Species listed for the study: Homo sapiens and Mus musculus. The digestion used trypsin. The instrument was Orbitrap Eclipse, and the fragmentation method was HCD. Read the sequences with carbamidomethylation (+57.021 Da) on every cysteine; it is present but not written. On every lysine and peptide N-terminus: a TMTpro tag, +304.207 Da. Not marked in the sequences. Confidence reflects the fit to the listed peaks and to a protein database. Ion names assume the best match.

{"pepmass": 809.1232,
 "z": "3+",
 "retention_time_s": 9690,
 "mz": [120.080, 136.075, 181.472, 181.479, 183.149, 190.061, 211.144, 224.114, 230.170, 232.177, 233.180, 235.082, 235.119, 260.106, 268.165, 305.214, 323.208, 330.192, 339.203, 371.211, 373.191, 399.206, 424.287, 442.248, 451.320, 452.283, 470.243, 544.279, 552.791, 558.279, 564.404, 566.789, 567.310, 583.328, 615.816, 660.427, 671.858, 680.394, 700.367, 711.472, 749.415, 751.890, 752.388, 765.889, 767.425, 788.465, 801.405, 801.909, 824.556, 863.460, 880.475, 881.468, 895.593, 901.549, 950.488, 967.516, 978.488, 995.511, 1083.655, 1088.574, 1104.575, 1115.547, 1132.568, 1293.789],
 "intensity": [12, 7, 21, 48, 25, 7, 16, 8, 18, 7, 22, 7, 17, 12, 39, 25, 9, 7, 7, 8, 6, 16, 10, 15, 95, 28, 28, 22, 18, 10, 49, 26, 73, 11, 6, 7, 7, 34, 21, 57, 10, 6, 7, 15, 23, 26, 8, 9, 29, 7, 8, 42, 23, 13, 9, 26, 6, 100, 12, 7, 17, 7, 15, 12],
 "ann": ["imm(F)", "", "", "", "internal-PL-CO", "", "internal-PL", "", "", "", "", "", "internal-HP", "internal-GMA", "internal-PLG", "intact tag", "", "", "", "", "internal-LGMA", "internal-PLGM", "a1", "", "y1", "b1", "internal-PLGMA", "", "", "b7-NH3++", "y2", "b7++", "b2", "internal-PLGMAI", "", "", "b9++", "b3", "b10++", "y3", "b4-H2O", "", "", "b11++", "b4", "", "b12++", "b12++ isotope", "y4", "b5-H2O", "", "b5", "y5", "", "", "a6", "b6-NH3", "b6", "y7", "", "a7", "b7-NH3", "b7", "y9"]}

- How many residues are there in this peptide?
  It has 16 residues.

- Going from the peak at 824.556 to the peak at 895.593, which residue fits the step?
  gap=71.037; residue=alanine (A); residue mass=71.037

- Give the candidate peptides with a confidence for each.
  FDLSNNHPLGMAIFLK
ID confidence: 0.99

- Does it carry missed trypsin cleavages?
  No, none.

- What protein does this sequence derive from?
  Fatty acid synthase (Fasn, P19096, Mus musculus), residues 1765 to 1780.

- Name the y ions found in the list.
  y1, y2, y3, y4, y5, y7 and y9.